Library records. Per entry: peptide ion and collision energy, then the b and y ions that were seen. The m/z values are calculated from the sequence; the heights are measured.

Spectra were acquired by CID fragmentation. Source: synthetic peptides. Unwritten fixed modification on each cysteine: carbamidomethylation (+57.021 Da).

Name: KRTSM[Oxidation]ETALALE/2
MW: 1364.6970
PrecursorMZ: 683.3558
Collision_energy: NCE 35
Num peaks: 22
261.145 80 y2
285.203 20 b2
332.182 20 y3
445.266 20 y4
461.227 70 b8²⁺
473.283 20 b4
516.303 20 y5
517.769 210 b9²⁺
553.287 599 b10²⁺
609.829 999 b11²⁺
617.350 50 y6
619.308 80 y11²⁺
620.318 40 b5
746.393 10 y7
749.361 50 b6
850.409 40 b7
893.428 20 y8
921.446 110 b8
1034.530 190 b9
1105.567 190 b10
1218.651 20 b11
1237.609 30 y11

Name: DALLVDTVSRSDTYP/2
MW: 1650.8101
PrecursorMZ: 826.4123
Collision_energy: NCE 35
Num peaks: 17
279.134 71 y2
579.312 36 b11²⁺
582.241 36 y5
636.825 71 b12²⁺
676.838 36 y12²⁺
687.349 678 b13²⁺
728.383 36 b7
733.380 36 y13²⁺
738.342 107 y6
768.881 999 b14²⁺
768.899 856 y14²⁺
1070.584 250 b10
1140.517 71 y10
1157.616 71 b11
1272.643 71 b12
1373.691 357 b13
1536.790 285 y14

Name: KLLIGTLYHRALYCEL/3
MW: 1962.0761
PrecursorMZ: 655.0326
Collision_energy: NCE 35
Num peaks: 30
242.186 29 b2
261.145 29 y2
355.270 15 b3
421.175 132 y3
451.789 29 b8²⁺
468.354 29 b4
520.319 44 b9²⁺
525.376 29 b5
531.263 73 y8²⁺
584.238 132 y4
598.369 162 b10²⁺
612.795 118 y9²⁺
626.424 73 b6
633.888 176 b11²⁺
669.337 29 y10²⁺
690.430 602 b12²⁺
697.323 29 y5
739.508 103 b7
748.372 220 y12²⁺
768.360 44 y6
771.961 631 b13²⁺
804.914 279 y13²⁺
851.977 676 b14²⁺
861.456 955 y14²⁺
902.571 88 b8
916.498 823 b15²⁺
917.998 999 y15²⁺
924.461 88 y7
1061.520 59 y8
1224.583 29 y9

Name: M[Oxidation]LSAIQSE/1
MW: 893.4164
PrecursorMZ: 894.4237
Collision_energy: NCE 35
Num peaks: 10
261.127 50 b2
348.159 60 b3
363.151 130 y3
419.196 290 b4
476.235 140 y4
532.280 999 b5
547.272 160 y5
634.304 260 y6
660.339 809 b6
747.388 579 y7

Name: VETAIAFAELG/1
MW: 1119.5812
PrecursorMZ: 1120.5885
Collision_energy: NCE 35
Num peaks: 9
514.287 10 b5
585.324 30 b6
607.309 20 y6
720.393 10 y7
732.393 70 b7
803.430 110 b8
892.477 260 y9
932.472 519 b9
1045.556 999 b10

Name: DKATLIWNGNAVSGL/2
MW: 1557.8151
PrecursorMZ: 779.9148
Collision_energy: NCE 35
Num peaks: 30
244.129 10 b2
276.155 110 y3
315.166 20 b3
375.224 50 y4
414.734 10 b7²⁺
416.214 30 b4
446.261 10 y5
471.756 20 b8²⁺
500.267 20 b9²⁺
529.298 210 b5
560.304 20 y6
592.807 50 b11²⁺
617.325 110 y7
642.382 969 b6
685.857 190 b13²⁺
714.367 200 b14²⁺
722.401 120 y14²⁺
731.368 300 y8
828.461 340 b7
917.448 999 y9
942.504 140 b8
999.526 40 b9
1030.532 330 y10
1113.569 50 b10
1143.616 70 y11
1184.606 130 b11
1244.663 40 y12
1283.674 480 b12
1315.700 40 y13
1370.706 20 b13

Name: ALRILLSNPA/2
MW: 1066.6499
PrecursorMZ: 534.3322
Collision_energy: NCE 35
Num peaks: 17
187.108 480 y2
284.202 40 b5²⁺
301.151 120 y3
341.230 50 b3
388.183 190 y4
441.282 100 b8²⁺
454.314 60 b4
489.808 270 b9²⁺
498.814 50 y9²⁺
501.267 200 y5
567.398 250 b5
614.351 40 y6
680.482 380 b6
727.435 50 y7
767.514 240 b7
881.557 999 b8
883.536 40 y8

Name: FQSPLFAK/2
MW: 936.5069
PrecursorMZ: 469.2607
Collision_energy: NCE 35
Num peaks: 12
218.150 20 y2
276.134 529 b2
363.166 70 b3
365.218 30 y3
460.219 739 b4
478.302 10 y4
573.303 10 b5
575.355 180 y5
662.387 999 y6
720.372 30 b6
790.446 20 y7
791.409 20 b7

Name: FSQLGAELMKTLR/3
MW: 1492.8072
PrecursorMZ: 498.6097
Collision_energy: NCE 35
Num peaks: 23
175.119 70 y1
235.108 160 b2
259.176 20 y4²⁺
288.203 20 y2
324.697 30 y5²⁺
363.166 210 b3
381.239 50 y6²⁺
389.251 30 y3
445.760 90 y7²⁺
476.250 420 b4
481.279 999 y8²⁺
509.789 849 y9²⁺
517.346 90 y4
533.272 10 b5
553.289 10 b10²⁺
566.331 679 y10²⁺
603.813 20 b11²⁺
604.309 10 b6
630.361 859 y11²⁺
648.386 60 y5
660.355 60 b12²⁺
673.877 420 y12²⁺
761.470 10 y6

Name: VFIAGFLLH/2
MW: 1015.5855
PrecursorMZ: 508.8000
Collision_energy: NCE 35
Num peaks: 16
247.144 500 b2
269.161 20 y2
360.228 300 b3
382.245 50 y3
385.732 120 y7²⁺
431.265 360 b4
459.266 70 y8²⁺
488.287 80 b5
529.313 80 y4
586.335 629 y5
635.355 50 b6
657.372 659 y6
748.439 30 b7
770.456 999 y7
861.523 20 b8
917.524 40 y8

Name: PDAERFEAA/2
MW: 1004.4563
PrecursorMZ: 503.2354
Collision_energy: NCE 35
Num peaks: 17
161.092 26 y2
213.087 143 b2
284.124 39 b3
285.138 26 b5²⁺
358.672 52 b6²⁺
413.167 52 b4
423.193 519 b7²⁺
437.203 39 y4
458.712 999 b8²⁺
569.268 65 b5
593.304 78 y5
716.336 52 b6
722.347 78 y6
793.384 311 y7
845.379 234 b7
908.411 182 y8
916.416 52 b8

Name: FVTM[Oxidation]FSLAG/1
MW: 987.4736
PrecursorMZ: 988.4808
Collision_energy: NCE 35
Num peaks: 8
495.227 70 b4
641.296 60 y6
642.296 150 b5
729.328 100 b6
742.344 110 y7
841.412 30 y8
842.412 559 b7
913.449 999 b8

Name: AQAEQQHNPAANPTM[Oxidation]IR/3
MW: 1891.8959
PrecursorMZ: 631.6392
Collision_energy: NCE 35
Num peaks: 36
200.103 60 b2
271.140 40 b3
288.203 40 y2
317.173 170 y5²⁺
374.195 100 y6²⁺
400.183 30 b4
409.713 40 y7²⁺
435.238 40 y3
454.204 60 b8²⁺
493.758 280 y9²⁺
502.731 130 b9²⁺
528.241 20 b5
536.286 80 y4
538.249 849 b10²⁺
550.779 30 y10²⁺
573.768 589 b11²⁺
619.309 50 y11²⁺
633.339 10 y5
656.300 10 b6
679.316 40 b13²⁺
683.338 60 y12²⁺
729.840 40 b14²⁺
747.382 789 y6
793.359 20 b7
803.357 60 b15²⁺
811.889 190 y14²⁺
818.419 599 y7
847.407 999 y15²⁺
859.899 50 b16²⁺
889.456 40 y8
907.402 150 b8
986.509 50 y9
1004.454 20 b9
1075.492 50 b10
1146.529 60 b11
1260.572 50 b12